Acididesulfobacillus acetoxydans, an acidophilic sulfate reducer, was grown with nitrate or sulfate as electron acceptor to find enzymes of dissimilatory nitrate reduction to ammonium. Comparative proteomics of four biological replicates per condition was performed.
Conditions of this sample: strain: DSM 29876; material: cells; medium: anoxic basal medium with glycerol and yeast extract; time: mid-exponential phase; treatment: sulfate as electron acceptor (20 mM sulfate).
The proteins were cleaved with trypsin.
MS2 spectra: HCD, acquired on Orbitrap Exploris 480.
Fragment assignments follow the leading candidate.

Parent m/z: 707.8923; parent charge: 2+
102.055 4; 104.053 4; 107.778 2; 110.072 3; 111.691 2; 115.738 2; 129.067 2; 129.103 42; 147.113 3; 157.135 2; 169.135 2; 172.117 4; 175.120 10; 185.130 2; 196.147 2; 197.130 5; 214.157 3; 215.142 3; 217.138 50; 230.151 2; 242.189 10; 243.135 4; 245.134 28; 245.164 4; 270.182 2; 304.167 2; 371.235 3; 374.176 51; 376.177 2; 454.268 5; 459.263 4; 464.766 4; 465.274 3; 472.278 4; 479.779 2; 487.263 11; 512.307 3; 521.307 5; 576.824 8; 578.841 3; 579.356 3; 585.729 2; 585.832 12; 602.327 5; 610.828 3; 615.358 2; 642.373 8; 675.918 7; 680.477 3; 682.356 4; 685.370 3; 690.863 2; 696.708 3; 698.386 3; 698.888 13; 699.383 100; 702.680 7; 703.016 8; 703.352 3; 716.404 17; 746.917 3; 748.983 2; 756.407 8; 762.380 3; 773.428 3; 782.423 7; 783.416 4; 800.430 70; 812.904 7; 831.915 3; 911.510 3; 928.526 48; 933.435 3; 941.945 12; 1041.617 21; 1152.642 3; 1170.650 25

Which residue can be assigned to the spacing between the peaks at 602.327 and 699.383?
The observed gap, 97.056, agrees with the residue mass of proline (P), 97.053.

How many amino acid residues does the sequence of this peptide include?
Residues: 12.

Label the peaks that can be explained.
m/z 699.38: y6
m/z 800.43: y7
m/z 374.18: b3
m/z 217.14: a2
m/z 928.53: y8
m/z 245.13: b2
m/z 1170.65: y10
m/z 1041.62: y9
m/z 716.40: b6
m/z 698.89: p-H2O++
m/z 585.83: y10++
m/z 487.26: b4
m/z 242.19: LK internal
m/z 175.12: y1
m/z 642.37: y11++
m/z 576.82: y10-H2O++
m/z 782.42: y7-H2O
m/z 521.31: y9++
m/z 602.33: y5
m/z 243.14: IE internal
m/z 682.36: y6-NH3
m/z 459.26: a4
m/z 102.06: imm E
m/z 104.05: imm M
m/z 464.77: y8++
m/z 472.28: ELKT internal
m/z 1152.64: y10-H2O
m/z 215.14: IE-CO internal
m/z 911.51: y8-NH3
m/z 512.31: y9-H2O++
m/z 698.39: b6-H2O
m/z 230.15: KT internal
m/z 615.36: b5
m/z 304.17: y2

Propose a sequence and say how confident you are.
MIELKTPGQIER (0.99)